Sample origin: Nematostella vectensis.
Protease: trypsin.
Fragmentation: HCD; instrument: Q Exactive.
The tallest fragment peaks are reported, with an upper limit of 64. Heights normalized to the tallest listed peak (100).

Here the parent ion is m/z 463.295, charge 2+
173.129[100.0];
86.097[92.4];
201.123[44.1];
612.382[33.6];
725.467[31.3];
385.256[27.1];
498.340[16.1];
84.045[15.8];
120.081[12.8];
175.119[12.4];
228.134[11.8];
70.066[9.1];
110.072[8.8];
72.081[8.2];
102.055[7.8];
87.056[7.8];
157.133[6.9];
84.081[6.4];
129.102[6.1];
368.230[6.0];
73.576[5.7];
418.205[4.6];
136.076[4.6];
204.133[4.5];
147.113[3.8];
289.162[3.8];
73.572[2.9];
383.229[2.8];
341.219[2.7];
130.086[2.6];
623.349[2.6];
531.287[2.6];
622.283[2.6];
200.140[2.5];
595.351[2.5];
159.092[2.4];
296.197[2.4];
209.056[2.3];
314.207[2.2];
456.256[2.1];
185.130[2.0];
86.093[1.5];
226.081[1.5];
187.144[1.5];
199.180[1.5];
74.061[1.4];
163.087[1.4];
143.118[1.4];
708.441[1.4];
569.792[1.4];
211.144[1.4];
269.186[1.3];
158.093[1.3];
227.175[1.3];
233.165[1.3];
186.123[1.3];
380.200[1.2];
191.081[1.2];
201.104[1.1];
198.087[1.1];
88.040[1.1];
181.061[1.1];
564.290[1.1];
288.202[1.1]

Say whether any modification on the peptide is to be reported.
The answer is no.

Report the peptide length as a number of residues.
Length: 8 residues.

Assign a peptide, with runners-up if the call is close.
SLLNLPLR
Confidence in the match: 99%

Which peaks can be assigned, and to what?
immonium P 70.066
immonium L/I 86.097
immonium N 87.056
y1-NH3+ 158.093
a2+ 173.129
y1+ 175.119
int LL-CO 199.180
int LN-CO 200.140
b2+ 201.123
int LP 211.144
int LL 227.175
int LN 228.134
y2+ 288.202
b3-H2O+ 296.197
b3+ 314.207
int LLN 341.219
y3-NH3+ 368.230
y3+ 385.256
y4+ 498.340
y5-NH3+ 595.351
y5+ 612.382
y6-NH3+ 708.441
y6+ 725.467

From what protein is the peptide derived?
Lipoxygenase domain-containing protein (NEMVEDRAFT_v1g202723, A7RVF3), residues 218 to 225; the same sequence is also encoded elsewhere (other genes: 2).